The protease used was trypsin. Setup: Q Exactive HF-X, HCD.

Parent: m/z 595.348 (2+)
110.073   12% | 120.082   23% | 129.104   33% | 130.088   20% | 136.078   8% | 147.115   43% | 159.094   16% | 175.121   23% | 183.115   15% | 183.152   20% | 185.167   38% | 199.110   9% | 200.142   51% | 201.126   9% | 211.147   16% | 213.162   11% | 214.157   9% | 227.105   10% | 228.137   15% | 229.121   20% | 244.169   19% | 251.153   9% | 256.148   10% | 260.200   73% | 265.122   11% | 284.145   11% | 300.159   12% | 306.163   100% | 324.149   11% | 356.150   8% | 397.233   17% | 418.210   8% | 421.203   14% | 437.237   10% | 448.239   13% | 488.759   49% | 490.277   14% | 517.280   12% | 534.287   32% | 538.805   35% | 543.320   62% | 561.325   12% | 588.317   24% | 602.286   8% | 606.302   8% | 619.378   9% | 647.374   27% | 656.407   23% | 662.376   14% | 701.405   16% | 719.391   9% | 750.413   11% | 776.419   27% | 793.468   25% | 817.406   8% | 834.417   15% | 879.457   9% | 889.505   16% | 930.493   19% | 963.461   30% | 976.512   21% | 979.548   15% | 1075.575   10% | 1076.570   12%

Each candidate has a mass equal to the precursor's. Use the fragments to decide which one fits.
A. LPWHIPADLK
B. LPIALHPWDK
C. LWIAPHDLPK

Option A: LPWHIPADLK.

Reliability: high
Annotation:
260.200  y2
543.320  y5
147.115  y1
538.805  y9++
129.104  y1-H2O
534.287  b4
647.374  b5
793.468  y7
656.407  y6
183.152  a2
130.088  y1-NH3
930.493  b8
397.233  y7++
159.094  W immonium
211.147  b2
979.548  y8
490.277  y8++
421.203  PWH internal
300.159  ADL internal
110.073  H immonium
437.237  WHI internal
619.378  a5